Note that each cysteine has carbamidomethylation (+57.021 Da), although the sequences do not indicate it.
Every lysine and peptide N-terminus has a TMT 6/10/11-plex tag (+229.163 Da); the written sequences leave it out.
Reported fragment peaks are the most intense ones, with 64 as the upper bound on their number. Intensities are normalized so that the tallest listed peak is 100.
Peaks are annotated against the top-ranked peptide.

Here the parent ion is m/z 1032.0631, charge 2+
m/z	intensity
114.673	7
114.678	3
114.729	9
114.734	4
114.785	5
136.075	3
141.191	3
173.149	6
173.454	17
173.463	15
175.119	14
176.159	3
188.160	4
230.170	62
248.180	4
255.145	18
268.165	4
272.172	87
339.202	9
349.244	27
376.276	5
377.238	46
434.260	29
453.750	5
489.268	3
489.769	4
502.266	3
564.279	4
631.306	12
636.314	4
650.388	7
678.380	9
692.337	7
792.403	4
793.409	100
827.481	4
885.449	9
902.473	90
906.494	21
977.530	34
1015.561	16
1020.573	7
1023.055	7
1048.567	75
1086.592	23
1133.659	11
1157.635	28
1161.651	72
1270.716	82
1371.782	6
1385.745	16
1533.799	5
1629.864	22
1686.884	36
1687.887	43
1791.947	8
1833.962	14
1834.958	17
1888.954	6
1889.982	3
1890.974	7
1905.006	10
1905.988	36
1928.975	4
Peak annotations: y1 = 175.119, y2 = 272.172, y4 = 564.279, y6 = 692.337, y8 = 902.473, y9 = 1015.561, y10 = 1086.592, y11 = 1157.635, y12 = 1270.716, y13 = 1385.745, y15 = 1629.864, y16 = 1686.884, b1 = 377.238, b2 = 434.260, b4 = 678.380, b5 = 793.409, b6 = 906.494, b7 = 977.530, b8 = 1048.567, b9 = 1161.651, b11 = 1371.782, b15 = 1791.947, y2-NH3 = 255.145, y8-NH3 = 885.449, a1 = 349.244, a4 = 650.388, a8 = 1020.573, a9 = 1133.659, p-H2O²⁺ = 1023.055, int(PIG) = 268.165, int(PIGA) = 339.202, int(PIGAY) = 502.266, int(PIGAYE) = 631.306, immonium Y = 136.075, intact tag = 230.170, y16 iso1 = 1687.887
Best hit: FGPFDLAAIPIGAYEPR
Reliability: 99%
Modifications: only the fixed ones
Monoisotopic mass: 2062.1091 Da
Error: +1.3 ppm
Explained intensity: 83%
Backbone bonds with an ion: 12 of 16
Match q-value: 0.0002
From protein: N-acyl-phosphatidylethanolamine-hydrolyzing phospholipase D (NAPEPLD, Q6IQ20)
Species: Homo sapiens
Observed mass: 2062.112 Da
Order taken from the database: P3-F4, P10-I11, G12-A13, Y14-E15

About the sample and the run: The specimen is from Homo sapiens. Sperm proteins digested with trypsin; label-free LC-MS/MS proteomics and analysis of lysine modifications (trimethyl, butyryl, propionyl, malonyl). Sample details: material: sperm from semen; clinical group: normal. Peptides were produced with trypsin as the protease. Setup: Orbitrap Fusion, HCD.